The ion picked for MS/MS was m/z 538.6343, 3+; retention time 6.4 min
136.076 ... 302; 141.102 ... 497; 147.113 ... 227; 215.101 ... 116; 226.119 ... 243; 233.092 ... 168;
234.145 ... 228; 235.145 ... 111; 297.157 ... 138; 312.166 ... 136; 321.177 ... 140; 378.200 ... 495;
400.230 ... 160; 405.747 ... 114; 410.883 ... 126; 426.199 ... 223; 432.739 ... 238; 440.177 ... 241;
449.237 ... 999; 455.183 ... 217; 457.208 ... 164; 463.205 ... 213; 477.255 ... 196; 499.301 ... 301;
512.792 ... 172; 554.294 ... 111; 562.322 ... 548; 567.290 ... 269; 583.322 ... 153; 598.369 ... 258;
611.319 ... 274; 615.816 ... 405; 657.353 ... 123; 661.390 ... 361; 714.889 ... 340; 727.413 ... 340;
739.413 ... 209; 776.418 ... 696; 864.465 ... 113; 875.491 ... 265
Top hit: [Carbamidomethyl]-KPQAEKVDVIAGSSK
Assignment confidence: 60%
Other contenders: K[Carbamidomethyl]PQAEKVDVIAGSSK, probability 25%
Same sequence; the site is what is uncertain.
Protein: Bromodomain-containing protein 4 (BRD4, O60885) | Location: 680-694 | Organism: Homo sapiens | Precursor neutral mass: 1612.881 Da
Peak labels under the best match:
147.113,y1
215.101,int(VD)
226.119,int(PQ)
234.145,y2
297.157,b5-H2O^2
321.177,y3
378.200,y4
426.199,int(PQAE)
449.237,y5
477.255,b8^2
554.294,int(PQAEK)
562.322,y6
583.322,a5
611.319,b5
657.353,y13-H2O^2
661.390,y7
714.889,y14^2
739.413,b6
776.418,y8
875.491,y9

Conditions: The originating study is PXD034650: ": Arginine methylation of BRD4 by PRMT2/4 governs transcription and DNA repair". organism=Homo sapiens. Sample conditions: strain: HEK293T; material: Myc-BRD4 immunoprecipitate gel band; genotype: overexpression of Myc-BRD4. The protein sample was treated with trypsin for digestion. Peptides were fragmented with HCD and the spectra were recorded on Orbitrap Fusion Lumos.